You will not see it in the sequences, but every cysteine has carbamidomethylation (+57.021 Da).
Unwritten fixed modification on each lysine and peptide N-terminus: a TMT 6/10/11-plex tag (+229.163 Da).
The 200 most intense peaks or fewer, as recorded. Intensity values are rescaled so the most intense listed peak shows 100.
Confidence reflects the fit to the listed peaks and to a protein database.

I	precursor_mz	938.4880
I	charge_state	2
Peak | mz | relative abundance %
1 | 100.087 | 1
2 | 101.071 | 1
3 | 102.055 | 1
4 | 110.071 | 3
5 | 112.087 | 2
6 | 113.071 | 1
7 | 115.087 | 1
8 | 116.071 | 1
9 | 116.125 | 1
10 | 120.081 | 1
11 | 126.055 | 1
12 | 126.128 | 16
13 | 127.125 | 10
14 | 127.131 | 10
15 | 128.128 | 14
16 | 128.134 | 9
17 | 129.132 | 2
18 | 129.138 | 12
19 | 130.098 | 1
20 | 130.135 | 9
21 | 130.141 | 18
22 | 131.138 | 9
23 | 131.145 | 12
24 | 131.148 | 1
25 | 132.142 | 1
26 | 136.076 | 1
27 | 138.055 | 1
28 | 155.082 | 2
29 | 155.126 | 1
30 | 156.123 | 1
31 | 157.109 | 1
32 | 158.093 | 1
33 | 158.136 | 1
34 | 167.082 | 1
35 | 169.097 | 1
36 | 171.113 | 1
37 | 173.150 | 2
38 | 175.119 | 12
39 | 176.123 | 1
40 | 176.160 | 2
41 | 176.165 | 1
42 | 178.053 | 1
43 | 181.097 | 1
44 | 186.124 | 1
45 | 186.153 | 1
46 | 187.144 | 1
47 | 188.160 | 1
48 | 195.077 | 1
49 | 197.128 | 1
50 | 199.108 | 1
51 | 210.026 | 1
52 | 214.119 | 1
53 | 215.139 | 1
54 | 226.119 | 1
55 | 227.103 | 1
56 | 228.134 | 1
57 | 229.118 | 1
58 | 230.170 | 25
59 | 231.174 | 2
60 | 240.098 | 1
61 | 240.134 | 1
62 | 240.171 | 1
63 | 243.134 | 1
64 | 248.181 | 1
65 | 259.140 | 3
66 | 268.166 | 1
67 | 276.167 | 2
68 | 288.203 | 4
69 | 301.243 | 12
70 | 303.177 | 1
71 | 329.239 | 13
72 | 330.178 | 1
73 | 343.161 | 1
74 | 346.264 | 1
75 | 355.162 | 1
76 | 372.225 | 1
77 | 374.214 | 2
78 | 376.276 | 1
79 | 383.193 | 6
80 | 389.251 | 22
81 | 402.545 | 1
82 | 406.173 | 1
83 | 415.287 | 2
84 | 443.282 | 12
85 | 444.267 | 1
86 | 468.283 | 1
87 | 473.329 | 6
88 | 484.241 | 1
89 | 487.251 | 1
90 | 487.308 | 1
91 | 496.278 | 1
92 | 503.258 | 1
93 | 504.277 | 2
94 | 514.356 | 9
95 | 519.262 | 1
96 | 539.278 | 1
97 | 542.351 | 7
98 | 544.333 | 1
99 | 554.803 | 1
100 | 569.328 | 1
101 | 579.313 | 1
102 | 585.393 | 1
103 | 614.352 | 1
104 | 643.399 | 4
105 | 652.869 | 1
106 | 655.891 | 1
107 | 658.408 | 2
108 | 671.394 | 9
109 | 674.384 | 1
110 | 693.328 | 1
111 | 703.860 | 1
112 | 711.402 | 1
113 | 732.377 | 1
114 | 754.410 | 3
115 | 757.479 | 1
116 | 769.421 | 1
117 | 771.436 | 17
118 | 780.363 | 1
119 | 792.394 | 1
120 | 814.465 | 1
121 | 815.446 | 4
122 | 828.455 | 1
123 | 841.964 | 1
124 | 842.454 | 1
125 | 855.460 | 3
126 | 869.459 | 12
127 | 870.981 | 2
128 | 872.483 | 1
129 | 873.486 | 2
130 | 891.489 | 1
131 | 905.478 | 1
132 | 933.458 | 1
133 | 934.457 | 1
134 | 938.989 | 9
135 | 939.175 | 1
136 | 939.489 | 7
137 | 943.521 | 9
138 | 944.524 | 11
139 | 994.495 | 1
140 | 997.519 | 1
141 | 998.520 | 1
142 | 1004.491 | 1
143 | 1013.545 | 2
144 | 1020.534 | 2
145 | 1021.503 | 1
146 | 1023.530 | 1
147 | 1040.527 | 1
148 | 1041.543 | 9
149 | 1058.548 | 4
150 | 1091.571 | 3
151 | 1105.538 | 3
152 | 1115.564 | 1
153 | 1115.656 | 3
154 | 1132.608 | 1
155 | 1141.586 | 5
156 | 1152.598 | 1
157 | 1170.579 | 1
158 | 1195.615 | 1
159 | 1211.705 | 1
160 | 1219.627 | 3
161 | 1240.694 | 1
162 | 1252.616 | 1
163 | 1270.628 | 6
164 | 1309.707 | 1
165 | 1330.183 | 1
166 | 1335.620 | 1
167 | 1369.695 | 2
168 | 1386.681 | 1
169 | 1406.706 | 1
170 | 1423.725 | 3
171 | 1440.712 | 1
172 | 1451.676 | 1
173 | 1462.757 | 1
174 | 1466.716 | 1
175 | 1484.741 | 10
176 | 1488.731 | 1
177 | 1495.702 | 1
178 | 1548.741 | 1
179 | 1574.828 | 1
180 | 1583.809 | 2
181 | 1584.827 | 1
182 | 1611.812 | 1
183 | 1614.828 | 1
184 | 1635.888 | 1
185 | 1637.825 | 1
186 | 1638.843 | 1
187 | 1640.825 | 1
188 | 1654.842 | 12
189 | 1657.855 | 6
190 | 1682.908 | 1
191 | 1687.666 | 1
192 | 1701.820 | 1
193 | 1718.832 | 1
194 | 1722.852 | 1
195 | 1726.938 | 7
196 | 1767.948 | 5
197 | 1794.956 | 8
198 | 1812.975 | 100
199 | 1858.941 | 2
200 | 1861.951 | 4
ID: VNVEM[+15.9949]DATPGIDLTR, 99%
Modifications: oxidation on M5; Monoisotopic mass: 1874.9611 Da; Error: +0.2 ppm; Explained intensity: 56%; Protein match: Keratin, type I cytoskeletal 13 (KRT13, P13646); Protein's organism: Homo sapiens; Neutral mass: 1874.961 Da; Peptide ends: one end was not made by the enzyme; Order not shown by the fragments: G10-I11
Labelled peaks: 175.12 y1; 276.17 y2; 389.25 y3; 504.28 y4; 674.38 y6; 771.44 y7; 872.48 y8; 943.52 y9; 1058.55 y10; 329.24 b1; 443.28 b2; 542.35 b3; 671.39 b4; 933.46 b6; 1004.49 b7; 1105.54 b8; 157.11 y1-H2O; 158.09 y1-NH3; 259.14 y2-NH3; 372.23 y3-NH3; 487.25 y4-NH3; 754.41 y7-NH3; 855.46 y8-NH3; 1141.59 y11-CH4SO; 1270.63 y12-CH4SO; 1369.70 y13-CH4SO; 869.46 b6-CH4SO; 1041.54 b8-CH4SO; 1195.62 b10-CH4SO; 1423.73 b12-CH4SO; 301.24 a1; 415.29 a2; 514.36 a3; 643.40 a4; 268.17 internal PGI; 343.16 internal NVE; 383.19 internal PGID; 496.28 internal PGIDL; 102.06 Imm-E; 112.09 Imm-R-NH3; 230.17 tag ion; 126.13 reporter; 127.13 reporter; 127.13 reporter; 128.13 reporter; 128.13 reporter; 129.13 reporter; 129.14 reporter; 130.14 reporter; 130.14 reporter; 131.14 reporter; 131.15 reporter; 131.15 reporter; 132.14 reporter isotope; 176.12 y1 isotope; 231.17 tag ion isotope; 944.52 y9 isotope

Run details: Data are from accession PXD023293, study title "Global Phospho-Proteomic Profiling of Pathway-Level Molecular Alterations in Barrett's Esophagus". The biological source of the sample is Homo sapiens. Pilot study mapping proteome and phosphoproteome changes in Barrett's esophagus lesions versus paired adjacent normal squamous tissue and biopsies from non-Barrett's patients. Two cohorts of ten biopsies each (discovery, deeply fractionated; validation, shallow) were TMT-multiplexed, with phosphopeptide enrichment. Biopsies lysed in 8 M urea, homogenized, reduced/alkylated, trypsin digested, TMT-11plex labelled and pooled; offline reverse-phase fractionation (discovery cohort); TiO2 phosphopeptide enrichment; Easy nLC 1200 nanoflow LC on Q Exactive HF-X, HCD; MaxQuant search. The sample: material: esophageal biopsy; multiplexed: Barrett's esophagus, paired adjacent normal and non-Barrett's control biopsies. Protease for the digest: trypsin. Instrument | Q Exactive HF-X. Multiply charged fragments may be listed at their singly charged m/z, since the data were charge-deconvoluted.